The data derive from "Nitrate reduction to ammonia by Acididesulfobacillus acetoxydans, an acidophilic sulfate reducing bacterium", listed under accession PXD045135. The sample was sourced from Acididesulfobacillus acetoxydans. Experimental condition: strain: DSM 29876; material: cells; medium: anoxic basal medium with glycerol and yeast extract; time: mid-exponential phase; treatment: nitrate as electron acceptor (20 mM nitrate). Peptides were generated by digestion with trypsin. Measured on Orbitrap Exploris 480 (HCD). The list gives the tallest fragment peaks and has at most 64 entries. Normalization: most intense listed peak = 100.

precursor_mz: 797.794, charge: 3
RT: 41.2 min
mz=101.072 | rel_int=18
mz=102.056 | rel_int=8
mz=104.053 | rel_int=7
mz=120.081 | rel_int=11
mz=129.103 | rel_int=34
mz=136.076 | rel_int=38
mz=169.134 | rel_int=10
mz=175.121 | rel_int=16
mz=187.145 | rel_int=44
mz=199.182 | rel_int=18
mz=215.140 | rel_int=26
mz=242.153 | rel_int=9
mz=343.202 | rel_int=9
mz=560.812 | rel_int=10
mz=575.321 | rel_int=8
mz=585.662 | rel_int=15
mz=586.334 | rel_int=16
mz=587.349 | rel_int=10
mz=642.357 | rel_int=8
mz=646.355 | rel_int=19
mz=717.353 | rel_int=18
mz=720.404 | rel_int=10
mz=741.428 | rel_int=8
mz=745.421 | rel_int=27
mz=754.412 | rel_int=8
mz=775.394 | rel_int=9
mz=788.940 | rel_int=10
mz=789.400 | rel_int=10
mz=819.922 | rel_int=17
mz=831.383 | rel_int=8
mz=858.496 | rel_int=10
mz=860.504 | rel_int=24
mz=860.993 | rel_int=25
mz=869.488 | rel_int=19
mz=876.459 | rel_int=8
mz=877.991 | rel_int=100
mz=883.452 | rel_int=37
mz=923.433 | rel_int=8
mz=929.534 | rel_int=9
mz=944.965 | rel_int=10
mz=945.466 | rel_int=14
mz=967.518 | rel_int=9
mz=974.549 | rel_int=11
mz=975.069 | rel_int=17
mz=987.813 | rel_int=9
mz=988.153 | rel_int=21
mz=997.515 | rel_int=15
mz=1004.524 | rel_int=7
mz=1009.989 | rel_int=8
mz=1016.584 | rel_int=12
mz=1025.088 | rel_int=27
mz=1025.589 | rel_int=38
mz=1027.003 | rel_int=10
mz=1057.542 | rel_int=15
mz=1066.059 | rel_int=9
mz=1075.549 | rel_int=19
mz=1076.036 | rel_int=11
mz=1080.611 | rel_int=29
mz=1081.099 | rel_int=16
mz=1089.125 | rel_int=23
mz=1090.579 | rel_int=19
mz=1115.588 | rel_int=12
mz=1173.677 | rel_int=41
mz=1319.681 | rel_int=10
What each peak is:
101.072  Imm-Q
102.056  Imm-E
120.081  Imm-F
175.121  y1
187.145  a2
215.140  b2
343.202  b3
575.321  y5
646.355  y6
745.421  y7
858.496  y8
860.504  y16++
929.534  y9
974.549  y18++
1016.584  y19-NH3++
1025.088  y19++
1025.589  y19++ M+1
1080.611  b20++
1089.125  y20++
1090.579  b10
1173.677  y11
Candidates: {"TLQTDLPHALKPFALVAETLGR": "secure"}
Modifications: none
Formula: C109H179N29O31
Theoretical neutral mass: 2390.3322 Da
Share of listed intensity explained: 39%
Bonds covered: 13 of 21
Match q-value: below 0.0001